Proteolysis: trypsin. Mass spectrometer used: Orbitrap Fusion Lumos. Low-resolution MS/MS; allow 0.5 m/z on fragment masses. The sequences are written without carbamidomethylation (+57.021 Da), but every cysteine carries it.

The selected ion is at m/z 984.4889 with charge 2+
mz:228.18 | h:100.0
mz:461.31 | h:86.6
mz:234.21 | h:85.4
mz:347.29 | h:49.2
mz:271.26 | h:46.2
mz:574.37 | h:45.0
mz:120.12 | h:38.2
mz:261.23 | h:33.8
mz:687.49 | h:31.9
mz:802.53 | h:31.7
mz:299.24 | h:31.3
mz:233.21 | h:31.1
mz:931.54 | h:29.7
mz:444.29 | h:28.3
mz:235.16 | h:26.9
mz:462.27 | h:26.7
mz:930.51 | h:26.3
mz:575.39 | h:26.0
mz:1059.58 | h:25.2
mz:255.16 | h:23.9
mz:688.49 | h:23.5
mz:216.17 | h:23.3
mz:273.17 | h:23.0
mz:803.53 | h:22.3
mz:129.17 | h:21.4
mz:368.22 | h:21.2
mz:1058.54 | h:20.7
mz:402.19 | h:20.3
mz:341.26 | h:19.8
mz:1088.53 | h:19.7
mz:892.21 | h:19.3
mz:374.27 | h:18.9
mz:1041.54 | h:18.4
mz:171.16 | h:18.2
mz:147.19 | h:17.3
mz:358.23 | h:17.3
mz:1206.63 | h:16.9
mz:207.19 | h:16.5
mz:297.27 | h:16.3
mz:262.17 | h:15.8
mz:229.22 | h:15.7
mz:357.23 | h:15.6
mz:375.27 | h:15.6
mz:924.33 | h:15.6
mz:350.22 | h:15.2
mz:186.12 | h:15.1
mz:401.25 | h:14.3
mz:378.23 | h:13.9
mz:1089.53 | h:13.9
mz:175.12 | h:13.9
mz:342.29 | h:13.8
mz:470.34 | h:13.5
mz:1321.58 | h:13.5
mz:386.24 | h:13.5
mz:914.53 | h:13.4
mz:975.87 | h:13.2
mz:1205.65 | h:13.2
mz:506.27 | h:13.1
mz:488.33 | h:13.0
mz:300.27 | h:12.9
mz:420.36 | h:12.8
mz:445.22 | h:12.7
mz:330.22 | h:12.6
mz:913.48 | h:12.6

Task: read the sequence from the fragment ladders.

In neutral form, the 2+ precursor at m/z 984.4889 has a mass of 1966.963 Da.

Beginning at water plus a proton (19.018), read the y ions from the C-terminus:
y1 147.19: +128.17 = K/Q
y2 234.21: +87.02 = S
y3 347.29: +113.08 = L/I
y4 461.31: +114.02 = N
y5 574.37: +113.06 = L/I
y6 687.49: +113.12 = L/I
y7 802.53: +115.04 = D
y8 930.51: +127.98 = K/Q
y9 1058.54: +128.03 = K/Q
y10 1205.65: +147.11 = F
Difference between MH+ and the last y ion: 762.32 = a gap of unknown composition

b ladder from the N-terminus, baseline proton = 1.007:
b2 171.16: +170.15 = a gap that fits A + V, or G + L/I (order open)
b3 228.18: +57.02 = G
b4 299.24: +71.06 = A
b5 386.24: +87.00 = S

The complement of y 1205.65 lies 377.09 from b 386.24: a gap of unknown composition

That gives (170.15 Da)GAS(377.09 Da)F(K/Q)(K/Q)DLLNLS(K/Q); these steps do not settle the rest. Each L may be isoleucine.

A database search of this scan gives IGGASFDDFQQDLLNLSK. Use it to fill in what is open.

170.15 = IG (calculated 170.106)
377.09 = FDD (calculated 377.122)
The whole peptide comes to 1966.964 Da, against 1966.963 measured.

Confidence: 0.99
Assignments: 147.19 = y1 +K | 234.21 = y2 +S | 347.29 = y3 +L | 461.31 = y4 +N | 574.37 = y5 +L | 687.49 = y6 +L | 802.53 = y7 +D | 930.51 = y8 +Q | 1058.54 = y9 +Q | 1205.65 = y10 +F | 171.16 = b2 +IG | 228.18 = b3 +G | 299.24 = b4 +A | 386.24 = b5 +S | 129.17 = y1-H2O | 216.17 = y2-H2O | 330.22 = y3-NH3 | 444.29 = y4-NH3 | 368.22 = b5-H2O | 271.26 = a4 | 358.23 = a5 | 120.12 = immonium F | 462.27 = y4 13C